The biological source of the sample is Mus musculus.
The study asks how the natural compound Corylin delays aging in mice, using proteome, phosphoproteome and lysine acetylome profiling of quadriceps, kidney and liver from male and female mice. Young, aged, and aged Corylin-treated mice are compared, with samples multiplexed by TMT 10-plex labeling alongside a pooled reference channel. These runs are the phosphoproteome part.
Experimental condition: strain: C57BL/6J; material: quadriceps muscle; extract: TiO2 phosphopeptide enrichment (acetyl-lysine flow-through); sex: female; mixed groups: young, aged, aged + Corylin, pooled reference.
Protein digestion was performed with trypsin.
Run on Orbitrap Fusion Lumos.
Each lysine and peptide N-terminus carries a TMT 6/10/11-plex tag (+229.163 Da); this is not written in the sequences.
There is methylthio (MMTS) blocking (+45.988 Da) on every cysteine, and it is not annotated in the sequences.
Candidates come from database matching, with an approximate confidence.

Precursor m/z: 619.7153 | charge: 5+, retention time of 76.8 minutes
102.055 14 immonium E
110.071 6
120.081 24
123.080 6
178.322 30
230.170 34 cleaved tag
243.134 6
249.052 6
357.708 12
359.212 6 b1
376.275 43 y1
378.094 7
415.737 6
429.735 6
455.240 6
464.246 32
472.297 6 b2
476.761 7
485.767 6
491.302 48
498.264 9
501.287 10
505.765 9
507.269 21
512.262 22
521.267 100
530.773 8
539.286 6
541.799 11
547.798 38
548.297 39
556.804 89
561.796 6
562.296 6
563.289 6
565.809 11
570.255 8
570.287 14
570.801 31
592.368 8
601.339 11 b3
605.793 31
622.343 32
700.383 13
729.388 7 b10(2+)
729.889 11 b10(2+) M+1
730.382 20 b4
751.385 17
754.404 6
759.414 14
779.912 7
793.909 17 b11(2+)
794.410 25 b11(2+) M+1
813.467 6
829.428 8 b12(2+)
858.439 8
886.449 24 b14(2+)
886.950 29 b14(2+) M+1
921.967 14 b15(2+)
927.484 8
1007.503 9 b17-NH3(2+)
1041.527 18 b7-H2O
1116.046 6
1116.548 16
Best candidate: ELEEISERLEEAGGATSAQVEM[+15.9949]NK
Certainty: fairly confident
PTMs: oxidation on M22; Elemental formula: C123[13C]8H218N32[15N]2O49S; Calculated mass: 3093.5542 Da; Precursor mass error: -4.5 ppm; Species: Mus musculus; Neutral mass: 3093.540 Da